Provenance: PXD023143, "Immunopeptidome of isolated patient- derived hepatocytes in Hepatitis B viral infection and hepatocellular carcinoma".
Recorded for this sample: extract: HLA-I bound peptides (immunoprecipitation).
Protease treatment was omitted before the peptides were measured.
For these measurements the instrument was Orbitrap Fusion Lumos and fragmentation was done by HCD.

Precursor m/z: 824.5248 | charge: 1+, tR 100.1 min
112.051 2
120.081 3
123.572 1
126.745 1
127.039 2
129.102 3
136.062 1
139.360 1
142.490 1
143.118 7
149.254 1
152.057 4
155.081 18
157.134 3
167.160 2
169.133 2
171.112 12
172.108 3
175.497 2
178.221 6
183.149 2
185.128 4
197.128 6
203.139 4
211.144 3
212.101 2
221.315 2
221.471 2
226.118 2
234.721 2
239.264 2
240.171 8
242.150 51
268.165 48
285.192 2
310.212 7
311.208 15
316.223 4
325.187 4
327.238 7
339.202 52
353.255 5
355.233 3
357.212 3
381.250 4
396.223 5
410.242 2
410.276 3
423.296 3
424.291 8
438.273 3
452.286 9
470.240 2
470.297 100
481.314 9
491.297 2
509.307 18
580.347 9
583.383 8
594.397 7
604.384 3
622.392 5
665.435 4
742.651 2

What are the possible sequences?
GLALPGLAL
Confidence: fairly high
Also possible: -

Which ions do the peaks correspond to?
mz,ion
143.118,a2
155.081,int(PG)
171.112,b2
183.149,int(LP-CO)
185.128,y2-H2O
203.139,y2
211.144,int(LP)
242.150,b3
268.165,int(LPG)
316.223,y3
327.238,a4
339.202,int(ALPG)
355.233,b4
381.250,int(LPGL)
424.291,a5
452.286,b5
470.297,y5
481.314,a6
491.297,b6-H2O
509.307,b6
583.383,y6
594.397,a7
604.384,b7-H2O
622.392,b7

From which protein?
Antigen peptide transporter 1 (TAP1, Q03518), residues 104 to 112.

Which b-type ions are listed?
b2, b3, b4, b5, b6 and b7.

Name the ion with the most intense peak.
You are looking at y5 at m/z 470.297, which corresponds to the last 5 residues (PGLAL), charge 1+.